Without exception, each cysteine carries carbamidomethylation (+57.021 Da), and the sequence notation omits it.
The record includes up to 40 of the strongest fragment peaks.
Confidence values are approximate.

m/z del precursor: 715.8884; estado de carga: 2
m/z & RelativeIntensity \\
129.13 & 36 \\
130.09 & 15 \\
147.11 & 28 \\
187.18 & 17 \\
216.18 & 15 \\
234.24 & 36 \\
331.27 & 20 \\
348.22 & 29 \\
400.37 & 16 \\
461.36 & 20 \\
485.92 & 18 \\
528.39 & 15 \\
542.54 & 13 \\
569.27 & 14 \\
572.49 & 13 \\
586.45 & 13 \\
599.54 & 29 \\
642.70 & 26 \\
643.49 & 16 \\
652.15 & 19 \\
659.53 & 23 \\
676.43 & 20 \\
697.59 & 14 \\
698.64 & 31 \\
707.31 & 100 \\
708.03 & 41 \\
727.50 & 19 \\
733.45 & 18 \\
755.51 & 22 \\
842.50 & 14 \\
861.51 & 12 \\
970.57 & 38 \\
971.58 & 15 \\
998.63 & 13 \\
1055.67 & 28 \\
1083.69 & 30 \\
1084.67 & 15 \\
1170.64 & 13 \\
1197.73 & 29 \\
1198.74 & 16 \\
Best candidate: KRDQNISQLNSK
Match confidence: high
Mods: none
Chemical formula: C58H103N21O21
Precursor error: -1.0 ppm
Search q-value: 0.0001
Precursor neutral mass: 1429.762 Da
Order taken from the database: R2-D3, N5-I6
Ions assigned:
mz,ion
129.13,y(1)-H2O
147.11,y(1)
216.18,y(2)-H2O
234.24,y(2)
331.27,y(3)-NH3
348.22,y(3)
400.37,b(3)
461.36,y(4)
485.92,b(8)++
528.39,b(4)
542.54,b(9)++
599.54,b(10)++
652.15,y(11)++
676.43,y(6)
707.31,prec-H2O++
727.50,a(6)
755.51,b(6)
842.50,b(7)
970.57,b(8)
971.58,b(8) isotope
1055.67,a(9)
1083.69,b(9)
1084.67,b(9) isotope
1197.73,b(10)
1198.74,b(10) isotope

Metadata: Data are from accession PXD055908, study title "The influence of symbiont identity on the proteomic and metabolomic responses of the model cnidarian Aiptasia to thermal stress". This sample is of Exaiptasia diaphana origin. Conditions of this sample: material: host tissue fraction (symbionts removed). Protein digestion was performed with trypsin. The instrument was Orbitrap Fusion Lumos, and the fragmentation method was HCD. The fragment scans are low resolution (about ±0.5 m/z).